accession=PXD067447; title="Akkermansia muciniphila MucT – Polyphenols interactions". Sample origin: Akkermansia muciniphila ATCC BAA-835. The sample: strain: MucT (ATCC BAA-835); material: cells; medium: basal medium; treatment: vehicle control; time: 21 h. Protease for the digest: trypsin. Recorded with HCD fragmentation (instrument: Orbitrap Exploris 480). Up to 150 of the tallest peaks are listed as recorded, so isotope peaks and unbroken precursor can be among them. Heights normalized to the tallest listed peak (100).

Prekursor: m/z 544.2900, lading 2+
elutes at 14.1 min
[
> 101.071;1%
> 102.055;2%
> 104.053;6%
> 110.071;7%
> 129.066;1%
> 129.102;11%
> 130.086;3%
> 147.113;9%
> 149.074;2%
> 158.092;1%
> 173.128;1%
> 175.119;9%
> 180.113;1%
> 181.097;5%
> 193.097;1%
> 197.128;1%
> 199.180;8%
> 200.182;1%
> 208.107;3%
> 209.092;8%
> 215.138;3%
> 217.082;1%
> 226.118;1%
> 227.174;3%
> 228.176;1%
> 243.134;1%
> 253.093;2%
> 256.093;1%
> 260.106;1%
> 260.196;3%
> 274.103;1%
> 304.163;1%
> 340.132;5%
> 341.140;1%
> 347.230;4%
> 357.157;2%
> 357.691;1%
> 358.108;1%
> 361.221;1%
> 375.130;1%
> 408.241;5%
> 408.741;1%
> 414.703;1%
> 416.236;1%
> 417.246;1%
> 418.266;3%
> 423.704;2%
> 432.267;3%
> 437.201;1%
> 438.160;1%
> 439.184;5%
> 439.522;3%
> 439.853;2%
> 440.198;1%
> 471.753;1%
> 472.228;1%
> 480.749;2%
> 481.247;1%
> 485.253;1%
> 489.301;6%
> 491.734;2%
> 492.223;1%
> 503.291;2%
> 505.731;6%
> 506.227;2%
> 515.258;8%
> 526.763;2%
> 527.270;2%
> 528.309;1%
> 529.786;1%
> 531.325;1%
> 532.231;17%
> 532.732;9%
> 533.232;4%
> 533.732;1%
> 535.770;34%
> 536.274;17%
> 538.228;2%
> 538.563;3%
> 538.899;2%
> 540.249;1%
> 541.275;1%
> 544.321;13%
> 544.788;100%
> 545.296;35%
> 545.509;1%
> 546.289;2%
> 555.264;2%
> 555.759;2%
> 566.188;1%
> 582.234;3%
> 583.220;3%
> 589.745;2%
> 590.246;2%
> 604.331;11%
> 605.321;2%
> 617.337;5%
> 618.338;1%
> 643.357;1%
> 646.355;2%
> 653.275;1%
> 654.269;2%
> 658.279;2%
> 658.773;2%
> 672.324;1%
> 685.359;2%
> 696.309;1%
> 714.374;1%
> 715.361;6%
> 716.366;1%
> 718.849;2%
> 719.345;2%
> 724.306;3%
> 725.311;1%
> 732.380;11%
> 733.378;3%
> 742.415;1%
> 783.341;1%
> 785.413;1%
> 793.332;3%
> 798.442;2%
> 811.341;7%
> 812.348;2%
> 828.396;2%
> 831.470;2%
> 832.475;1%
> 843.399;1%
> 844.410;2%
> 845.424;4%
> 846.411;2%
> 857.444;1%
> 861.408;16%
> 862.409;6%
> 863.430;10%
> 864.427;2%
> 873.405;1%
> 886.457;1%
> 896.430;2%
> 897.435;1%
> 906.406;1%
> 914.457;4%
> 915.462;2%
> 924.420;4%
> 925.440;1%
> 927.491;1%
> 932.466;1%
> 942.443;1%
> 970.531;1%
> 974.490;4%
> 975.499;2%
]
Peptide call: ILEDNAASVR - very high, 99%
Mods: none | Chemical formula: C45H78N14O17 | Calculated mass: 1086.5669 Da | Precursor mass error: -1.4 ppm | Intensity explained: 20% | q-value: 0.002 | Taxon: Akkermansia muciniphila | Stretches of unproven order: E3-D4, S8-V9
Matched peaks: 175.119 -> y1, 361.221 -> y3, 503.291 -> y5, 617.337 -> y6, 861.408 -> y8, 974.490 -> y9, 227.174 -> b2, 158.092 -> y1-NH3, 843.399 -> y8-H2O, 896.430 -> b9-NH3, 199.180 -> a2, 535.770 -> parent-NH3++, 102.055 -> immonium E, 200.182 -> a2 M+1, 228.176 -> b2 M+1, 536.274 -> parent-NH3++ M+1, 618.338 -> y6 M+1, 862.409 -> y8 M+1, 897.435 -> b9-NH3 M+1, 975.499 -> y9 M+1